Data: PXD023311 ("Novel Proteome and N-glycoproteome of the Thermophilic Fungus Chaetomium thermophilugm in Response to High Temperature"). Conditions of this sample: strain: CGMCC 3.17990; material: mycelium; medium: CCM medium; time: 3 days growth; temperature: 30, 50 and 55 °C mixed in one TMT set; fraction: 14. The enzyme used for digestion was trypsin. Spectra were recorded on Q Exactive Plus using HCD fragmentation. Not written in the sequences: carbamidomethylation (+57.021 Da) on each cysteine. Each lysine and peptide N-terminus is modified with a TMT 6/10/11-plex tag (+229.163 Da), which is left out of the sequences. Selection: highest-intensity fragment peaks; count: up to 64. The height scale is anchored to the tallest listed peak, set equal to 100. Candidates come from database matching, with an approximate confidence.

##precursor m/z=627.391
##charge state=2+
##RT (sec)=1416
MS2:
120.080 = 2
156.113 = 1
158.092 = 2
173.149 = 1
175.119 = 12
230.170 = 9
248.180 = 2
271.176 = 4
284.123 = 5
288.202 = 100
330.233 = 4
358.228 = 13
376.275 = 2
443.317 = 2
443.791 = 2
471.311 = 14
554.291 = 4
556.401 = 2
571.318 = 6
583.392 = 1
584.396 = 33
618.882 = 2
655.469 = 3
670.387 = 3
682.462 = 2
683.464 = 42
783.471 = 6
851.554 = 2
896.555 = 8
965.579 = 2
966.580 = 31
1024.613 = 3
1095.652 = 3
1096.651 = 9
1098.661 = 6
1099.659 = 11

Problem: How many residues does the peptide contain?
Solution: Number of residues: 9.

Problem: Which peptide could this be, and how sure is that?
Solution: QLLVPADIR
Probability correct: 99%
Close rivals: none

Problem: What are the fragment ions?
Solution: y1-NH3 at 158.092, y1 at 175.119, cleaved tag at 230.170, y2-NH3 at 271.176, int(PAD) at 284.123, y2 at 288.202, a1 at 330.233, b1 at 358.228, a2 at 443.317, b2 at 471.311, y5-NH3 at 554.291, a3 at 556.401, y5 at 571.318, b3 at 584.396, precursor-NH3^2 at 618.882, a4 at 655.469, y6 at 670.387, b4 at 683.464, y7 at 783.471, b6 at 851.554, y8 at 896.555, b7 at 966.580

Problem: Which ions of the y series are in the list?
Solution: y1, y2, y5, y6, y7 and y8.

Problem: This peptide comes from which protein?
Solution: Ribosome biogenesis protein YTM1 (YTM1, G0SFB5, Chaetomium thermophilum), residues 34 to 42.